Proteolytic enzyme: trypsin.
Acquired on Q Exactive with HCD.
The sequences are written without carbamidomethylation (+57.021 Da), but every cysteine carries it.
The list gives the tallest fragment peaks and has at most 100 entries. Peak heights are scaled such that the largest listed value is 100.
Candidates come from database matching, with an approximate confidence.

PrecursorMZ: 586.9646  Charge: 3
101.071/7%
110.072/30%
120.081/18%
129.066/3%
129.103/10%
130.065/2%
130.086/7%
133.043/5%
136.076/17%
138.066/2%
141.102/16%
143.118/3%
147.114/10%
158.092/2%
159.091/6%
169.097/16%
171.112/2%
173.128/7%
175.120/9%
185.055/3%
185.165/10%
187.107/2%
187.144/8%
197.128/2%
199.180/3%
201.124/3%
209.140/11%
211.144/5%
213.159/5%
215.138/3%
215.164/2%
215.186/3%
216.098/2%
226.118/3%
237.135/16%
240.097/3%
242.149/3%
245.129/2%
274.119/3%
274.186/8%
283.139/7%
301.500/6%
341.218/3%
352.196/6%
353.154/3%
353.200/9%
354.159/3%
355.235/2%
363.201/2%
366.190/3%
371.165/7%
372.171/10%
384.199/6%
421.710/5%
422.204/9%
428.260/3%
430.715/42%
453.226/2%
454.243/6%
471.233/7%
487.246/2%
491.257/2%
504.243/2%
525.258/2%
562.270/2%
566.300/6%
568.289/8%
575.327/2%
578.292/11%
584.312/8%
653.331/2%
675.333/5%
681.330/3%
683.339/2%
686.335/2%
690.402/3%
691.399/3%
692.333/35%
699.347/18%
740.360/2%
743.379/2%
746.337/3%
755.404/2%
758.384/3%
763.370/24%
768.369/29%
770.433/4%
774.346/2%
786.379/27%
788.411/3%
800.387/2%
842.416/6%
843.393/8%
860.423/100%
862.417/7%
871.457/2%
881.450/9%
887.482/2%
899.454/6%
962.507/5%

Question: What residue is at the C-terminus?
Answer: R = arginine.

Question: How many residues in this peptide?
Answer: It has 16 residues.

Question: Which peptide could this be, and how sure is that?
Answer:
1. HVFSLDSLPANSQTSR [near certain]

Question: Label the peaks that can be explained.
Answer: y8 860.423, y8++ 430.715, y6 692.333, H immonium 110.072, b7-H2O 768.369, b7 786.379, y7 763.370, F immonium 120.081, b6 699.347, b2 237.135, int. PA 169.097, int. PA-CO 141.102, a2 209.140, y5 578.292, b8-H2O 881.450, y1 175.120, y8-NH3++ 422.204, y8-NH3 843.393, int. SL-CO 173.128, b4 471.233, int. PAN 283.139, Q immonium 101.071, b8 899.454, y8-H2O 842.416, b3 384.199, int. LP 211.144, y8-H2O++ 421.710, b6-H2O 681.330, y7-NH3 746.337, a7 758.384, b3-H2O 366.190, int. SL 201.124, y4 491.257, y3 363.201, b14-H2O++ 740.360, y1-NH3 158.092, b4-H2O 453.226, int. SQ 216.098, y2-NH3 245.129

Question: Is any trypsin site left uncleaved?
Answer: No missed cleavages.

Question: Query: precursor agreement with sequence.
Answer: Theoretical m/z = 586.9638, thus error = +1.3 ppm.